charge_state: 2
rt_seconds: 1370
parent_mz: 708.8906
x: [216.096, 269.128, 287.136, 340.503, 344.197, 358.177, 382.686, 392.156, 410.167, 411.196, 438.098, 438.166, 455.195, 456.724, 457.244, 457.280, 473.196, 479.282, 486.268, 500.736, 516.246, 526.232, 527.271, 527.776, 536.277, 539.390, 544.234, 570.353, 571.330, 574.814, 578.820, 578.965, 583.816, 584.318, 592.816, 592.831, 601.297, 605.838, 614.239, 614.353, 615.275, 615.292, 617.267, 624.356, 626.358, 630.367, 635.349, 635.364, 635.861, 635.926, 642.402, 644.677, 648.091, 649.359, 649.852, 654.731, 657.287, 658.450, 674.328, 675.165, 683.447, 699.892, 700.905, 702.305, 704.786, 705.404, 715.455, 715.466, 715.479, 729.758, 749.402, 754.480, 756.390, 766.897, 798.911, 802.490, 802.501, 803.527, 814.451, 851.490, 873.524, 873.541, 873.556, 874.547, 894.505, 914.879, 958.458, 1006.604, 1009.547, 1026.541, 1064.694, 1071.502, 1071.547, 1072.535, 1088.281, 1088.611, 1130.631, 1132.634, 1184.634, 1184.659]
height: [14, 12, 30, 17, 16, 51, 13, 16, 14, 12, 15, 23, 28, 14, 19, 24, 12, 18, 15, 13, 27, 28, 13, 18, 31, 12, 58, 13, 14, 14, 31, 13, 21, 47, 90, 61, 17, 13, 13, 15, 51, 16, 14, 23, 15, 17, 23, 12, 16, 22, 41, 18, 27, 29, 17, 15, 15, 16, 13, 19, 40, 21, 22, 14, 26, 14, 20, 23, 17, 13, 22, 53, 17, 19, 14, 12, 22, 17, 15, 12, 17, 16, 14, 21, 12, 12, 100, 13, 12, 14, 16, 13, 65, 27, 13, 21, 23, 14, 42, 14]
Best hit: ASQADAASGKAILIT, 0.99
PTMs: none; Intensity explained: 36%; Measured neutral mass: 1415.767 Da; Stretches of unproven order: A1-Q3, K10-A11
Marked peaks:
y6: 658.450
y7: 715.466
y8: 802.501
y9: 873.541
y12: 1130.631
b3: 287.136
b4: 358.177
b5: 473.196
b6: 544.234
b7: 615.275
b8: 702.305
b11: 958.458
b12: 1071.547
b12^2: 536.277
b13: 1184.634
b13^2: 592.816
b14^2: 649.359
b3-H2O: 269.128
b5-H2O: 455.195
b6-H2O: 526.232
b12-H2O^2: 527.271
b13-H2O^2: 583.816
parent-H2O^2: 699.892
internal ASG: 216.096

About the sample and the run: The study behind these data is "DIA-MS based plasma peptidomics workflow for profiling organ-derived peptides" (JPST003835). Sample: Mus musculus. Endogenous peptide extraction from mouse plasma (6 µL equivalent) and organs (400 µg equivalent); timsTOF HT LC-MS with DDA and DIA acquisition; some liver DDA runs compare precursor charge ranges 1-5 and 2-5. Conditions of this sample: material: liver; extract: endogenous peptide extract. These peptides were analyzed without prior protease digestion. Run on timsTOF HT.